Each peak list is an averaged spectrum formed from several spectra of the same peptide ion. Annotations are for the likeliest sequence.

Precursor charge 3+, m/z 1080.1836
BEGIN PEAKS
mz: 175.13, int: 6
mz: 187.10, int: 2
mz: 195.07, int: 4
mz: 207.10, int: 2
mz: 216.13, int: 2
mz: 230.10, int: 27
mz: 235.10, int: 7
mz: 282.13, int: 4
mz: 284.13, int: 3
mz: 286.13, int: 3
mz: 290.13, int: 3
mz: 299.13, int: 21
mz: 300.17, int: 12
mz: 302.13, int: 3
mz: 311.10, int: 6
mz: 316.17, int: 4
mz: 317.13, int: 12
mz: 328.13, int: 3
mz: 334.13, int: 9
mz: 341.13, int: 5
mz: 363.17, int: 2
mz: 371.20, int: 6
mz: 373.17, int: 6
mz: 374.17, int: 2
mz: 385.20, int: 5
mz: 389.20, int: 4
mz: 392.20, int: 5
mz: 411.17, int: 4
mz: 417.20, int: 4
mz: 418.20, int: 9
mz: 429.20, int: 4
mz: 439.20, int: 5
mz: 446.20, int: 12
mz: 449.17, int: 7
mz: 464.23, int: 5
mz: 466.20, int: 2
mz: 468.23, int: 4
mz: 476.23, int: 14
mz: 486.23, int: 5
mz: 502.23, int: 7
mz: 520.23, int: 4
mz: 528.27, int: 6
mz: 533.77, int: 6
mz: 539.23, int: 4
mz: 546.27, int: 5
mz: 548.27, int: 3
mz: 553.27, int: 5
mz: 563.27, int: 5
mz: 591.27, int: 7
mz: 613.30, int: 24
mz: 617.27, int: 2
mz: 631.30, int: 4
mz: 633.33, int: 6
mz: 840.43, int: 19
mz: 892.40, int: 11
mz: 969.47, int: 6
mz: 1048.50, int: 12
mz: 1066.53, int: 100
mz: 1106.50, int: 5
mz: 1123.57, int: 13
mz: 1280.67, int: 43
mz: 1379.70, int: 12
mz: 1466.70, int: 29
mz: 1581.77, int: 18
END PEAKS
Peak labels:
y(1) +R: 175.13
y(2) +D: 290.13
y(3) +V: 389.20
y(3)²⁺: 195.07
y(4) +S: 476.23
y(5) +H: 613.30
y(7) +NI: 840.43
y(8) +E: 969.47
y(9) +P: 1066.53
y(9)²⁺: 533.77
y(11) +LT: 1280.67
y(12) +V: 1379.70
y(13) +S: 1466.70
y(14) +D: 1581.77
b(2) +TQ: 230.10
b(3) +S: 317.13
b(4) +F: 464.23
b(5) +V: 563.27
b(10): 1048.50
y(3)-H2O: 371.20
b(3)-H2O: 299.13
b(4)-H2O: 446.20
b(5)-NH3: 546.27
Leading candidate: TQSFVGEIADLYM[Oxidation]WDSVLTPENIHSVDR (prob. 0.95)
Modifications: oxidation on M13; Protein match: Serum amyloid P-component (Apcs, P23680); Residues: 167-194; Taxon: Rattus norvegicus; Order taken from the database: T1-Q2, G6-D10, L11-W14, L18-T19, N22-I23

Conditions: Source organism: Rattus norvegicus. Precursors were fragmented using CID. The fragment scans are low resolution (about ±0.5 m/z).